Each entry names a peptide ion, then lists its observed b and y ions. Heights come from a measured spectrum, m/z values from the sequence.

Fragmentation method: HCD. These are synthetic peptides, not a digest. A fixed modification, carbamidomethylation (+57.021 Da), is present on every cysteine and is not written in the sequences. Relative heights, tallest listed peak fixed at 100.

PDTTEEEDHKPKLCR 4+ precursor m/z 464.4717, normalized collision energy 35
175.119   39 y(1)+
213.087   31 b(2)+
313.517   12 y(7)+++
314.135   20 b(3)+
335.150   13 y(2)+
337.194   15 y(5)++
415.182   13 b(4)+
448.234   21 y(3)+
469.771   25 y(7)++
527.285   22 y(8)++
591.806   22 y(9)++
656.327   19 y(10)++
673.381   100 y(5)+
801.476   14 y(6)+

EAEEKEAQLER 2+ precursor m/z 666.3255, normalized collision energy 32
175.119   24 y(1)+
201.087   19 b(2)+
304.162   11 y(2)+
330.130   19 b(3)+
417.246   17 y(3)+
437.243   22 y(7)++
459.172   7 b(4)+
501.764   24 y(8)++
545.304   21 y(4)+
566.286   25 y(9)++
587.267   5 b(5)+
601.804   36 y(10)++
616.341   70 y(5)+
716.310   9 b(6)+
745.384   100 y(6)+
787.347   3 b(7)+
873.479   49 y(7)+
915.405   2 b(8)+
1002.521   28 y(8)+
1028.490   1 b(9)+
1131.564   12 y(9)+
1157.532   2 b(10)+
1202.601   1 y(10)+

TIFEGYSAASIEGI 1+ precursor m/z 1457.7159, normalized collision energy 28
711.335   76 b(6)+
869.404   93 b(8)+
940.441   100 b(9)+
1027.473   67 b(10)+

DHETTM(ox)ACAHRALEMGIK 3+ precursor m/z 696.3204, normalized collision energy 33
147.113   24 y(1)+
253.093   100 b(2)+
317.218   3 y(3)+
381.215   2 y(7)++
382.136   32 b(3)+
483.183   7 b(4)+
752.365   9 y(13)++
802.889   12 y(14)++
853.413   30 y(15)++
914.382   8 b(16)++
917.934   32 y(16)++
986.464   9 y(17)++

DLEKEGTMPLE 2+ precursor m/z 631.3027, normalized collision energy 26
148.060   63 y(1)+
229.118   17 b(2)+
261.145   29 y(2)+
358.197   100 y(3)+
452.708   6 b(8)++
489.238   12 y(4)+
501.234   16 b(9)++
615.298   5 b(5)+
773.368   11 b(7)+
904.408   77 b(8)+
1001.461   8 b(9)+
1033.487   14 y(9)+
1114.545   15 b(10)+